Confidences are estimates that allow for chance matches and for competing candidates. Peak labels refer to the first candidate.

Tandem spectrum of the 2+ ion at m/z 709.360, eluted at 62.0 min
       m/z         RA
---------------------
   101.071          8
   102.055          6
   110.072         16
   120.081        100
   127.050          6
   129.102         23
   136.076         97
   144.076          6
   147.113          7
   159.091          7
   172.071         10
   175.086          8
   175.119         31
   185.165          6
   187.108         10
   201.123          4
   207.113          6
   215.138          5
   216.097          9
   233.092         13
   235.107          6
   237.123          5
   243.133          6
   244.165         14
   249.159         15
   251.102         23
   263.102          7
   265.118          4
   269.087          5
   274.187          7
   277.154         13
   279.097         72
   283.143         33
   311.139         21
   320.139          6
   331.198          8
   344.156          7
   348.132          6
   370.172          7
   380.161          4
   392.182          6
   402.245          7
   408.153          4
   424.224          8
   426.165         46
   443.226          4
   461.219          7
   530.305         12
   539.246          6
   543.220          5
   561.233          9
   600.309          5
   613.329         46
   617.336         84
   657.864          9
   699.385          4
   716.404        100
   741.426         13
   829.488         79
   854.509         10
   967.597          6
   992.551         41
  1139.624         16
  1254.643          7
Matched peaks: [(175.119, "y(1)"), (274.187, "y(2)"), (402.245, "y(3)"), (530.305, "y(4)"), (617.336, "y(5)"), (716.404, "y(6)"), (829.488, "y(7)"), (992.551, "y(8)"), (1139.624, "y(9)"), (1254.643, "y(10)"), (279.097, "b(2)"), (426.165, "b(3)"), (600.309, "y(5)-NH3"), (408.153, "b(3)-H2O"), (251.102, "a(2)"), (187.108, "VS internal"), (216.097, "SQ internal"), (235.107, "DF-CO internal"), (249.159, "YL-CO internal"), (263.102, "DF internal"), (277.154, "YL internal"), (283.143, "FY-CO internal"), (311.139, "FY internal"), (344.156, "SQQ internal"), (424.224, "FYL internal"), (443.226, "VSQQ internal"), (539.246, "DFYL internal"), (101.071, "immonium Q"), (120.081, "immonium F"), (136.076, "immonium Y")]
Best match: YDFYLVSQQVR (confidence 99%)
Molecular formula: C66H96N16O19
Share of listed intensity explained: 74%
Bonds covered: 10 of 10
Protein match: Protein piwi (piwi, Q9VKM1)
Residues: 757-767
Protein's organism: Drosophila melanogaster
Observed mass: 1416.705 Da
Order not shown by the fragments: none

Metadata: The sample is from Drosophila melanogaster. The digest was prepared with trypsin. Instrument: Q Exactive; fragmentation: HCD.